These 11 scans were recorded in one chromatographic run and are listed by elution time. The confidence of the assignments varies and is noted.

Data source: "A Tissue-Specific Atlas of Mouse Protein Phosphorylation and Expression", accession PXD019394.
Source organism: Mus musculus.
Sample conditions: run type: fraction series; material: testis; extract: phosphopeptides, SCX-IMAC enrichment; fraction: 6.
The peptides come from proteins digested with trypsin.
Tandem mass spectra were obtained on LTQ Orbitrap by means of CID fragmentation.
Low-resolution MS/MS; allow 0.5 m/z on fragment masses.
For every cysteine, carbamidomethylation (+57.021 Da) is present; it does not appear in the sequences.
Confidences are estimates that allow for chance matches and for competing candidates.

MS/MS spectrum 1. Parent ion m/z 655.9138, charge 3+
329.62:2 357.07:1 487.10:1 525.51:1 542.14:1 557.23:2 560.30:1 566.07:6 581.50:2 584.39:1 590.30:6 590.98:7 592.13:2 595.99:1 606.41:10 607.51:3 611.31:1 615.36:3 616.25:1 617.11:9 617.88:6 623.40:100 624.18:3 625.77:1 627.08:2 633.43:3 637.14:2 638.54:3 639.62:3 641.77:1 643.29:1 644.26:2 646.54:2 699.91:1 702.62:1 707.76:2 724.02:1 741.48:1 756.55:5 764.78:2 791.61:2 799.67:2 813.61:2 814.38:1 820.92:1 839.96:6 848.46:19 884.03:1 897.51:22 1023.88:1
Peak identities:
y5++: 329.62
y13-H3PO4+++: 566.07
y9++: 615.36
parent-H3PO4+++: 623.40
y11++: 756.55
y13-H3PO4++: 848.46
y13++: 897.51
Leading candidate: TAS(+79.97)DS(+79.97)DEQQWPEEKR (confidence 98%)
Share of listed intensity explained: 60% | Cleavages seen: 4 of 14 | Species: Mus musculus

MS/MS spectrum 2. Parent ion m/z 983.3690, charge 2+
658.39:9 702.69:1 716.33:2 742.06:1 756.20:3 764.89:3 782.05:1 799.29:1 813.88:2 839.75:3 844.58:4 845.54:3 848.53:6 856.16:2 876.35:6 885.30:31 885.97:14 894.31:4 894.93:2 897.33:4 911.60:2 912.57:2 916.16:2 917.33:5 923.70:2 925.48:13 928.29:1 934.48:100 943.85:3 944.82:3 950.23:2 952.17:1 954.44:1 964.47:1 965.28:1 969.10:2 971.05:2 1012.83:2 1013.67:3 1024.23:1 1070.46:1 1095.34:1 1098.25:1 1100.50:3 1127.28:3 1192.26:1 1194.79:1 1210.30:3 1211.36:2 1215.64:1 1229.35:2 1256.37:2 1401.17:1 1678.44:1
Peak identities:
y5: 658.39
y11++: 756.20
y12-H3PO4++: 764.89
y6: 844.58
y13-H3PO4++: 848.53
y13++: 897.33
parent-H3PO4++: 934.48
y8: 1100.50
b10-H3PO4: 1210.30
b10-H3PO4 isotope: 1211.36
Leading candidate: TAS(+79.97)DS(+79.97)DEQQWPEEKR (confidence 95%)
Share of listed intensity explained: 50% | Cleavages seen: 5 of 14 | Species: Mus musculus

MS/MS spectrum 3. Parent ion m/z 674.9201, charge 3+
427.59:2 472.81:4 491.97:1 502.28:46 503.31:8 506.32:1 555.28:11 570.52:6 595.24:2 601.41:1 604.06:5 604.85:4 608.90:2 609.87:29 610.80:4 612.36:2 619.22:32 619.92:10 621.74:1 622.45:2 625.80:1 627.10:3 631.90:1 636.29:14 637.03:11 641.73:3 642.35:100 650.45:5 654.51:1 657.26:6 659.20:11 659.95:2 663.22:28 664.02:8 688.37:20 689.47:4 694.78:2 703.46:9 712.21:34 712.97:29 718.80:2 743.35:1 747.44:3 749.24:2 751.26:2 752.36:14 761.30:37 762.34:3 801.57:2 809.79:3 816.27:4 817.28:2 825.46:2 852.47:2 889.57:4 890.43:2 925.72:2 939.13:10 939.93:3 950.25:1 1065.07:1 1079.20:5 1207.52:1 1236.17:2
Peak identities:
y7++: 472.81
y4: 502.28
y4 isotope: 503.31
b10-H3PO4++: 555.28
b11-H3PO4++: 619.22
parent-H3PO4+++: 642.35
b11-H2O++: 659.20
y5: 688.37
y5 isotope: 689.47
b12-H3PO4++: 712.21
b12-H2O++: 752.36
b12++: 761.30
b13++: 809.79
y6: 816.27
b15++: 939.13
b9: 1079.20
Leading candidate: GRTAS(+79.97)DS(+79.97)DEQQWPEEK (confidence 40%); alternatively GRT(+79.97)AS(+79.97)DSDEQQWPEEK (confidence 40%); alternatively GRT(+79.97)ASDS(+79.97)DEQQWPEEK (confidence 20%)
The doubt is over which residue is modified.
Species: Mus musculus

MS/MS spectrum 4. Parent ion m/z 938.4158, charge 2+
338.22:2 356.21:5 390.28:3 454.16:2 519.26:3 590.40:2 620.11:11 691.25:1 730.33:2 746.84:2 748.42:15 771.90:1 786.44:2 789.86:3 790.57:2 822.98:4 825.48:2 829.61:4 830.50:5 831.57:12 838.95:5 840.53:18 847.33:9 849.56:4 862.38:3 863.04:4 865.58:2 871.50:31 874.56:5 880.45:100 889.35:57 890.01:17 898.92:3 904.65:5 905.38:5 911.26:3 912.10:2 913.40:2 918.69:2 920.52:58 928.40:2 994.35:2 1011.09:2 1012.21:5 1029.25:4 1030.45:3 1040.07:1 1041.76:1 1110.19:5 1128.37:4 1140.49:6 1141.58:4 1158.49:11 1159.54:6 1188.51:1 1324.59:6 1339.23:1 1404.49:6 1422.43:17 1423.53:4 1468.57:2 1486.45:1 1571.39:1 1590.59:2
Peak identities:
b4-H3PO4: 356.21
y3: 390.28
y4: 519.26
y5: 590.40
b6-H3PO4: 620.11
y6: 691.25
y7-H2O: 730.33
y7: 748.42
y15-H3PO4++: 789.86
y15++: 838.95
y8: 847.33
parent-H3PO4++: 889.35
b8-NH3: 911.26
b8-NH3 isotope: 912.10
b8: 928.40
b9-NH3: 1012.21
b9: 1029.25
b10-H3PO4: 1030.45
b10: 1128.37
y11-H2O: 1140.49
y11: 1158.49
y11 isotope: 1159.54
b12-H3PO4: 1188.51
y13-H3PO4: 1324.59
y13-H2O: 1404.49
y13: 1422.43
y13 isotope: 1423.53
b14-H2O: 1468.57
Leading candidate: KASS(+79.97)PS(+79.97)PLTVGTAESQR (confidence 95%)
Share of listed intensity explained: 39% | Cleavages seen: 10 of 16 | Species: Mus musculus

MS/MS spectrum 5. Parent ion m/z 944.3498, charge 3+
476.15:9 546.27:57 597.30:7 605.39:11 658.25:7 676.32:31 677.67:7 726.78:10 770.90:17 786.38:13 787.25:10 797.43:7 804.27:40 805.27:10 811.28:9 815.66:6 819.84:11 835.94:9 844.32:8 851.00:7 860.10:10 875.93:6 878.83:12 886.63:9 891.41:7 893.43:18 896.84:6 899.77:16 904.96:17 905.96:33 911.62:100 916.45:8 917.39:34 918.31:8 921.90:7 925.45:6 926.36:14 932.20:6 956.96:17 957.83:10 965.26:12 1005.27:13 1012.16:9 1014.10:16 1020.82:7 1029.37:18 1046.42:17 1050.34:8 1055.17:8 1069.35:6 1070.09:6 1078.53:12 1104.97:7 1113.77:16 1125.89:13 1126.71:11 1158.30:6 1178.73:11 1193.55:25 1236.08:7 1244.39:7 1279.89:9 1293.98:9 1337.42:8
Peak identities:
y4: 476.15
y10++: 597.30
y6-H2O: 658.25
y6: 676.32
b13-H3PO4++: 677.67
b13++: 726.78
b15-H3PO4++: 770.90
y7: 804.27
b15++: 819.84
b16-H3PO4++: 844.32
b16++: 893.43
parent-H3PO4+++: 911.62
y8: 917.39
y8 isotope: 918.31
b18-H3PO4++: 965.26
b18-H2O++: 1005.27
y9-NH3 or b19-H3PO4++: 1029.37
y9: 1046.42
b19-H2O++: 1069.35
b19++: 1078.53
b20++: 1113.77
y19++: 1125.89
b21++: 1178.73
y10: 1193.55
b22++: 1236.08
b23-H3PO4++: 1244.39
b24-H3PO4++: 1279.89
b12 or y23++: 1337.42
Leading candidate: TGAS(+79.97)QGRDS(+79.97)DSDDGEFEIQAEDDAR (confidence 30%); alternatively TGAS(+79.97)QGRDSDS(+79.97)DDGEFEIQAEDDAR (confidence 25%); alternatively T(+79.97)GASQGRDS(+79.97)DSDDGEFEIQAEDDAR (confidence 20%); alternatively T(+79.97)GASQGRDSDS(+79.97)DDGEFEIQAEDDAR (confidence 15%)
The doubt is over which residue is modified.
Species: Mus musculus

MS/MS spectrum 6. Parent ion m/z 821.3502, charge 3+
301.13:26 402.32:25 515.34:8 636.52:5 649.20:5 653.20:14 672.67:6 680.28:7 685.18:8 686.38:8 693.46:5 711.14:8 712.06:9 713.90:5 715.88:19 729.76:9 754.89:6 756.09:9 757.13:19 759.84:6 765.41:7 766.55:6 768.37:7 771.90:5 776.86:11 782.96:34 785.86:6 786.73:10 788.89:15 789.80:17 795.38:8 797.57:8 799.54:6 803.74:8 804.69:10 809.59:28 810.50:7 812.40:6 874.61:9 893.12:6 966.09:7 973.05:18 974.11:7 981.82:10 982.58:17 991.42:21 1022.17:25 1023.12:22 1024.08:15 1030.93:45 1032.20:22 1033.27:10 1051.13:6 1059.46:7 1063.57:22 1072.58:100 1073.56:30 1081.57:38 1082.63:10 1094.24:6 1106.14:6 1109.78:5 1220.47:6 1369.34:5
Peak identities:
y3: 301.13
y4: 402.32
y5: 515.34
b11-H3PO4++: 636.52
b11++: 685.18
b12++: 713.90
y15++: 756.09
b14-H3PO4++: 776.86
parent-H3PO4+++: 788.89
y16++: 804.69
y8: 812.40
b18-H3PO4++: 981.82
b18++: 1030.93
b19-H2O++: 1072.58
b19++: 1081.57
b10-H2O: 1220.47
b11: 1369.34
Leading candidate: SRWDET(+79.97)PASQMGGS(+79.97)TPVLTPGK (confidence 35%); alternatively SRWDET(+79.97)PASQMGGST(+79.97)PVLTPGK (confidence 30%); alternatively S(+79.97)RWDETPASQMGGS(+79.97)TPVLTPGK (confidence 10%); alternatively S(+79.97)RWDETPASQMGGST(+79.97)PVLTPGK (confidence 10%)
The doubt is over which residue is modified.
Species: Mus musculus

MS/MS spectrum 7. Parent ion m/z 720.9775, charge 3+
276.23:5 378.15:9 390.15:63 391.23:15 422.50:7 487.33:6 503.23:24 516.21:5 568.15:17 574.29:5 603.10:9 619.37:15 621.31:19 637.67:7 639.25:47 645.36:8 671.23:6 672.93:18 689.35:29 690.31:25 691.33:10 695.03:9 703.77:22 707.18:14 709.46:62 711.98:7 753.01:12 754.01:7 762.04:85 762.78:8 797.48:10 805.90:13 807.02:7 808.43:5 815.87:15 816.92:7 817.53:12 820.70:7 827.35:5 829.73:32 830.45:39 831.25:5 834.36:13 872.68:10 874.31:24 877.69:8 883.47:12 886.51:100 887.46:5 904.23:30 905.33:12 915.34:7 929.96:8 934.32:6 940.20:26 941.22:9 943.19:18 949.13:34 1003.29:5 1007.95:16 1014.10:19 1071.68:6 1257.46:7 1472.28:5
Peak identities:
y2: 276.23
b3-H2O: 378.15
y3: 390.15
y3 isotope: 391.23
y4: 503.23
b5: 568.15
y9++: 574.29
b6: 639.25
y5-H2O: 671.23
b12++: 672.93
y5: 689.35
y12-H2O++: 753.01
y12++: 762.04
y13++: 797.48
y6: 817.53
b14-H2O++: 820.70
b14++: 829.73
y15-H2O++: 874.31
y15++: 883.47
b15++: 886.51
y7: 904.23
y7 isotope: 905.33
b16-H2O++: 934.32
b16++: 943.19
y16++: 949.13
b17++: 1007.95
b11: 1257.46
Leading candidate: YTMGDAPDYDQSQWLNEK (confidence 99%)
Share of listed intensity explained: 59% | Cleavages seen: 12 of 17 | Species: Mus musculus

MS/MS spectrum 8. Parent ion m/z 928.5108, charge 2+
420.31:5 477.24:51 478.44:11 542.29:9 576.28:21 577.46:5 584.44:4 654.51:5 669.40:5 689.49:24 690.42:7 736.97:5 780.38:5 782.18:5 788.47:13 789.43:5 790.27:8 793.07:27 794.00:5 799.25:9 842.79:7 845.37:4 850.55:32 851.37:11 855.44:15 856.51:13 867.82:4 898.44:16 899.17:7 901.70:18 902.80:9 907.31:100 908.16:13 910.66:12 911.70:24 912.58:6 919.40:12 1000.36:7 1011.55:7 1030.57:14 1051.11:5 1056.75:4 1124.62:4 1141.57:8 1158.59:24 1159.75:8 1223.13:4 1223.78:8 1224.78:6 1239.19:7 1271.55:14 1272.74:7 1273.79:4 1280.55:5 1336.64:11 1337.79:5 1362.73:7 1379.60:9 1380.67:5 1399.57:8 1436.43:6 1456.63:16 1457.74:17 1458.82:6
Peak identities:
y4: 420.31
y5: 477.24
y5 isotope: 478.44
y6: 576.28
y7: 689.49
y7 isotope: 690.42
y8: 788.47
y8 isotope: 789.43
y16++: 855.44
y9: 901.70
y9 isotope: 902.80
parent-H2O++: 919.40
b11: 1280.55
b12-NH3: 1362.73
b12: 1379.60
b12 isotope: 1380.67
Leading candidate: M(+15.99)DKAKIHDIVLVGGSTR (confidence 98%)
Share of listed intensity explained: 29% | Cleavages seen: 7 of 16

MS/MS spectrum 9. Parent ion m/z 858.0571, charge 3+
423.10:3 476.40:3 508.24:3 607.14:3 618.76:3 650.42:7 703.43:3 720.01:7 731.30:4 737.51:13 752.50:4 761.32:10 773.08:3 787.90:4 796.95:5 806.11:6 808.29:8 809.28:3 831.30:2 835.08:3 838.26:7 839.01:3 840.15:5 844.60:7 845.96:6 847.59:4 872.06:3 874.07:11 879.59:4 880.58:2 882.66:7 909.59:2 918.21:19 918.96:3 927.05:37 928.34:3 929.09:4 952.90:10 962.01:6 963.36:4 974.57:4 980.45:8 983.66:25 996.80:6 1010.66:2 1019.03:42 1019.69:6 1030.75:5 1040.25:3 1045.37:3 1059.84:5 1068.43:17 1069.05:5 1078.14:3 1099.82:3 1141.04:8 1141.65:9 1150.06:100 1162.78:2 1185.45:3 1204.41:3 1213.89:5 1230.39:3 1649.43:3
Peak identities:
y4: 476.40
b5: 607.14
y6: 650.42
y7: 737.51
y8: 808.29
y8 isotope: 809.28
b14++: 847.59
b15-H2O++: 874.07
y9: 879.59
y9 isotope: 880.58
b16++ or y17-H2O++: 918.21
y17++: 927.05
b17-H2O++: 952.90
b17++: 962.01
y18++: 983.66
y19++: 1019.03
y20++: 1068.43
y21-H2O++: 1141.04
y21++: 1150.06
Leading candidate: LCYVALGFEQEMAT(+79.97)AASSSSLEK (confidence 80%); alternatively LCY(+79.97)VALGFEQEMATAASSSSLEK (confidence 10%)
The doubt is over which residue is modified.
Species: Mus musculus

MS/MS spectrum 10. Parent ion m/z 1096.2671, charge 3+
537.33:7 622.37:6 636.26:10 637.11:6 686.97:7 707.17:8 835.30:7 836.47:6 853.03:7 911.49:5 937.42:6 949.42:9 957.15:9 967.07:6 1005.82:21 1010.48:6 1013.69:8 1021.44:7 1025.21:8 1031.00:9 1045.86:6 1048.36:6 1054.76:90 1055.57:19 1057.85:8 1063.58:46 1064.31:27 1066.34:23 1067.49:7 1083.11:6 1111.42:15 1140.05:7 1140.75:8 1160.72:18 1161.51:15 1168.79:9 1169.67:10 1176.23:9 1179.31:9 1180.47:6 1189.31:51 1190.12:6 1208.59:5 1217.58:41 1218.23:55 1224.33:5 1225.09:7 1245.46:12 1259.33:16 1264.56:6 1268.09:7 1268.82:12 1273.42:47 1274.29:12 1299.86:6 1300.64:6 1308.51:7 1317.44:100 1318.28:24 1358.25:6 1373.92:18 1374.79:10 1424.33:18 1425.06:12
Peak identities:
b7-H2O: 636.26
y18-H3PO4++: 957.15
y19++: 1054.76
parent-H3PO4+++: 1063.58
y20++: 1111.42
y21++: 1160.72
y23-H3PO4++: 1168.79
y22++: 1189.31
y23++: 1217.58
y25++: 1317.44
y26++: 1373.92
y27++: 1424.33
y28-H3PO4++: 1425.06
Leading candidate: LLGGVTIAQGGVLPNIQAVLLPKKSS(+79.97)AT(+79.97)VGPK (confidence 35%); alternatively LLGGVTIAQGGVLPNIQAVLLPKKS(+79.97)S(+79.97)ATVGPK (confidence 30%); alternatively LLGGVTIAQGGVLPNIQAVLLPKKS(+79.97)SAT(+79.97)VGPK (confidence 20%)
The doubt is over which residue is modified.
Species: Mus musculus

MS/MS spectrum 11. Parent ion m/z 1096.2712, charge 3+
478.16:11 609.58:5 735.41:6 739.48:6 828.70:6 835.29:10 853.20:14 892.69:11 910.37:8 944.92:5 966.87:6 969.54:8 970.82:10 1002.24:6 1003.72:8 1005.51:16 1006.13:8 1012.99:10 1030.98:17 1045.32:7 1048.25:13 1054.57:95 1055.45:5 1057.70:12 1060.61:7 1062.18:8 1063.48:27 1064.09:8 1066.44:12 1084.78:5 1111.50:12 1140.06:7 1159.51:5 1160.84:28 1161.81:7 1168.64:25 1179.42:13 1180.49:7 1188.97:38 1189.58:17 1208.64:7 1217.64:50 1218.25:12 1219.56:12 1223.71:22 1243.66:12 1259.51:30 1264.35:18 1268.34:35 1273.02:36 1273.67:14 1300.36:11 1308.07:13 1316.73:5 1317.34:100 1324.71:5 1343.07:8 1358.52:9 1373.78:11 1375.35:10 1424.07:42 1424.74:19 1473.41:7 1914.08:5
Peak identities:
b9-H2O: 835.29
b9: 853.20
y16++ or b19-H2O++: 892.69
b10: 910.37
y19-H3PO4++ or b21-H2O++: 1005.51
y18++: 1006.13
y19-H2O++: 1045.32
y19++: 1054.57
y20-H3PO4++: 1062.18
b12: 1066.44
y21-H3PO4++ or y20++: 1111.50
y22-H3PO4++: 1140.06
y21++: 1160.84
y23-H3PO4++: 1168.64
b13: 1179.42
b13 isotope: 1180.49
y22++: 1188.97
y23-H2O++: 1208.64
y23++: 1217.64
y11: 1259.51
y25-H3PO4++: 1268.34
y24-NH3++ or y24-H2O++: 1273.02
y25-H2O++: 1308.07
y25++: 1317.34
y26-H3PO4++: 1324.71
b26++: 1358.52
y26++: 1373.78
y27-H3PO4++: 1375.35
y27++: 1424.07
Leading candidate: LLGGVTIAQGGVLPNIQAVLLPKKS(+79.97)S(+79.97)ATVGPK (confidence 50%); alternatively LLGGVTIAQGGVLPNIQAVLLPKKS(+79.97)SAT(+79.97)VGPK (confidence 25%); alternatively LLGGVTIAQGGVLPNIQAVLLPKKSS(+79.97)AT(+79.97)VGPK (confidence 25%)
The doubt is over which residue is modified.
Species: Mus musculus